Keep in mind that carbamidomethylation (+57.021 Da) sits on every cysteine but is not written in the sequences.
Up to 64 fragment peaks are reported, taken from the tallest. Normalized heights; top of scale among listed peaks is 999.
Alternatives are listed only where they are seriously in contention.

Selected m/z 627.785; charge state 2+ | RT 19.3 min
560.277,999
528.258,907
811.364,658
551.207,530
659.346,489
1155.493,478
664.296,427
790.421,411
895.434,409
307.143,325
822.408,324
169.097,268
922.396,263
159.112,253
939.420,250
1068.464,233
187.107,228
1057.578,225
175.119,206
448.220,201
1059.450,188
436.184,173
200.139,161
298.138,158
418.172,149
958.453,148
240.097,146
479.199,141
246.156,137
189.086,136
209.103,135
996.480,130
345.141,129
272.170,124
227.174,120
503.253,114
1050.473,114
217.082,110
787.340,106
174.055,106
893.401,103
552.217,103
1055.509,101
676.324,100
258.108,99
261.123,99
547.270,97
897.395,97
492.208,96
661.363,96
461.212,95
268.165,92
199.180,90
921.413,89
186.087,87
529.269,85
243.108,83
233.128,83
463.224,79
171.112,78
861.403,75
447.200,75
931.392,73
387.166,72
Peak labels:
307.14,y2
436.18,y3
551.21,y4
664.30,y5
811.36,y6
939.42,y7
1068.46,y8
1155.49,y9
187.11,b2
418.17,y3-H2O
921.41,y7-H2O
922.40,y7-NH3
461.21,y7-H2O 2+
169.10,b2-H2O
298.14,b3-H2O
159.11,a2
345.14,SEQ internal
492.21,SEQF internal
Possible sequences:
  VSEQFIDECK - 0.99
Chemical formula: C53H83N13O20S
Calculated monoisotopic mass: 1253.5598 Da
Bond coverage: 8 of 9
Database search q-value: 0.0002
Neutral mass: 1253.555 Da
Order taken from the database: C9-K10

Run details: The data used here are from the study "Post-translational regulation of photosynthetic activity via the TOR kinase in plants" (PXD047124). Source species: Nicotiana benthamiana. Peptides were generated by digestion with trypsin. The instrument was Q Exactive, and the fragmentation method was HCD.